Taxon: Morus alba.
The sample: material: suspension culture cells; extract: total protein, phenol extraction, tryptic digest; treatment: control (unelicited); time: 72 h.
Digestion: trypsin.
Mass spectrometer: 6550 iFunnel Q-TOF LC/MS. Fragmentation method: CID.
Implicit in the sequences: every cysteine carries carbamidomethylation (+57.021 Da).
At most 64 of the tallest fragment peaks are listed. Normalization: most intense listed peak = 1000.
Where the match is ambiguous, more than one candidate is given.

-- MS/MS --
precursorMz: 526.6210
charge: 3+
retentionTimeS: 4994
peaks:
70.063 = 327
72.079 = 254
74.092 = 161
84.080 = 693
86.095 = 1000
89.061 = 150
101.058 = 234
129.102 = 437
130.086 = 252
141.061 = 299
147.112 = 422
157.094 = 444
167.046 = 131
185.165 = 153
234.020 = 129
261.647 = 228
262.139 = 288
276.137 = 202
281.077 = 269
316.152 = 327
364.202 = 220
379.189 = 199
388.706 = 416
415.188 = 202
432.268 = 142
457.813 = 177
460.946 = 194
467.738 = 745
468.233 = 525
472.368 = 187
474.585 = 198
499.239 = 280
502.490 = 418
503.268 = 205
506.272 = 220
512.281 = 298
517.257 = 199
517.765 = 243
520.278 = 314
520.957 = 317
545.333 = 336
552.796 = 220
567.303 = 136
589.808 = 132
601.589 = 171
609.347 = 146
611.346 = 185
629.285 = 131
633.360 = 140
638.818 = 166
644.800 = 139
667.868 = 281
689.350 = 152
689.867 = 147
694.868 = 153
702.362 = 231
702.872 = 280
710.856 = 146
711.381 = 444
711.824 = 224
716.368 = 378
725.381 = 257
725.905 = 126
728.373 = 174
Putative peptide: GVSILLPTDVVIADK + a calcium ion in place of two protons (+37.947 Da) (site open)
Probability: 30%
Not ruled out: nothing close
Labelled peaks: y1 +K at 147.112, y2 +D at 262.139, y5 +VIA at 545.333, y12(2+) at 667.868, y13(2+) +S at 711.381, y1-NH3 at 130.086, y3-NH3 at 316.152, y13-NH3(2+) at 702.872, a2 at 129.102, P immonium at 70.063, V immonium at 72.079, K-NH3 immonium at 84.080, L/I immonium at 86.095